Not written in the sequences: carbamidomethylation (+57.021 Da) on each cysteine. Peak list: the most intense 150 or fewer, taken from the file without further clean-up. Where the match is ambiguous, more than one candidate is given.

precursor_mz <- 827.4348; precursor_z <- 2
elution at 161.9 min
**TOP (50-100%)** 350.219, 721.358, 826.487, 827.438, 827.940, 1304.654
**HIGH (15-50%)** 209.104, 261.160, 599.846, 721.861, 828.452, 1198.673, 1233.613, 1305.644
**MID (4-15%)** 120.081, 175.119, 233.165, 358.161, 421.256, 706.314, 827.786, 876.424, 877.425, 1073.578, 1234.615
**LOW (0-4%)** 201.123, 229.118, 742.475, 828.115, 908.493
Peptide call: VLHACSEDLEVLLR (strong)
Mods: only the fixed ones
Calculated monoisotopic mass: 1652.8556 Da
Matched intensity: 70%
Backbone bonds with an ion: 6 of 13
Source protein: Ribonuclease D (rnd, Q88E75)
Location: 80-93
Organism: Pseudomonas putida
Ions assigned:
- 175.119: y1
- 201.123: internal DL-CO
- 209.104: internal HA
- 229.118: internal DL
- 350.219: b3
- 358.161: internal EDL
- 421.256: b4
- 721.358: y12 2+
- 721.861: y12 2+ 13C
- 742.475: y6
- 827.438: precursor 2+
- 827.940: precursor 2+ 13C
- 1073.578: y9
- 1233.613: y10
- 1234.615: y10 13C
- 1304.654: y11

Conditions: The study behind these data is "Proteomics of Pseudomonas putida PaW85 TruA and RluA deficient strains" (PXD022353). Sample species: Pseudomonas putida KT2440. Sample details: strain: PaW85 (KT2440 isogenic); material: whole cells; genotype: wild type; medium: M9 glucose + casamino acids; time: mid-log phase. Protease: trypsin. Note that the instrument was LTQ Orbitrap XL.